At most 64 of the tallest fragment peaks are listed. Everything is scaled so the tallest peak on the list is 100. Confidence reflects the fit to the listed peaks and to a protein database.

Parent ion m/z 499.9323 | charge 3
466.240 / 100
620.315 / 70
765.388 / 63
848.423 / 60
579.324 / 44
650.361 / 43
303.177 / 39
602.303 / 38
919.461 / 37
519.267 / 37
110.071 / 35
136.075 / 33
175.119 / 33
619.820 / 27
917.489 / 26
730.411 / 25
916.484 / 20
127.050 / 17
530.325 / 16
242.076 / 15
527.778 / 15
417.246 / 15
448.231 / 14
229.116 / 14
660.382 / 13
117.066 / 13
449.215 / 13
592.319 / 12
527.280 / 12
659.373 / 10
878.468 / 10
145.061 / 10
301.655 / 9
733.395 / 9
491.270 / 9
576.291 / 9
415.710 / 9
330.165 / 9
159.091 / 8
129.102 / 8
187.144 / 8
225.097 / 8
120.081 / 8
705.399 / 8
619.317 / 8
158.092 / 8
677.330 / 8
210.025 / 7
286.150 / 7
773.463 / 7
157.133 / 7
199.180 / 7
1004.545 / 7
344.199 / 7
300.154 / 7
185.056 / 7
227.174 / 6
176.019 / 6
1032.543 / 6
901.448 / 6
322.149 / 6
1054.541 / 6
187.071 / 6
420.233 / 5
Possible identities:
1. RGAYATLDALYGAR | 99%
PTMs: none | Formula: C66H104N20O20 | Calculated monoisotopic mass: 1496.7736 Da | Intensity explained: 66% | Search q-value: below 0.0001 | Protein: phosphoribosylglycinamide formyltransferase 1 (pvdF, Q9I184) | Location: 183-196 | Protein's organism: Pseudomonas aeruginosa
Fragment ions: 175.119 is y1 | 303.177 is y3 | 466.240 is y4 | 579.324 is y5 | 650.361 is y6 | 765.388 is y7 | 878.468 is y8 | 448.231 is b4 | 519.267 is b5 | 620.315 is b6 | 733.395 is b7 | 848.423 is b8 | 919.461 is b9 | 1032.543 is b10 | 158.092 is y1-NH3 | 286.150 is y3-NH3 | 449.215 is y4-NH3 | 602.303 is b6-H2O | 301.655 is b6-H2O++ | 415.710 is b8-H2O++ | 901.448 is b9-H2O | 420.233 is a4 | 491.270 is a5 | 592.319 is a6 | 705.399 is a7 | 1004.545 is a10 | 187.071 is internal DA | 229.116 is internal LD | 300.154 is internal LDA | 330.165 is internal TLD | 136.075 is imm(Y)
Likely co-fragmented peptide: GSDPSHWAELLER/3 at m/z 499.58, with 145.061 is b2 | 417.246 is y3 | 530.325 is y4 | 659.373 is y5 | 730.411 is y6 | 916.484 is y7

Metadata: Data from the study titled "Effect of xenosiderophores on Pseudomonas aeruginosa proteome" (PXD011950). Taxon: Pseudomonas aeruginosa PAO1. Conditions of this sample: strain: PAO1; material: cell lysate; medium: iron-starvation medium. Enzymatic digestion was performed using trypsin. Acquisition instrument: Q Exactive.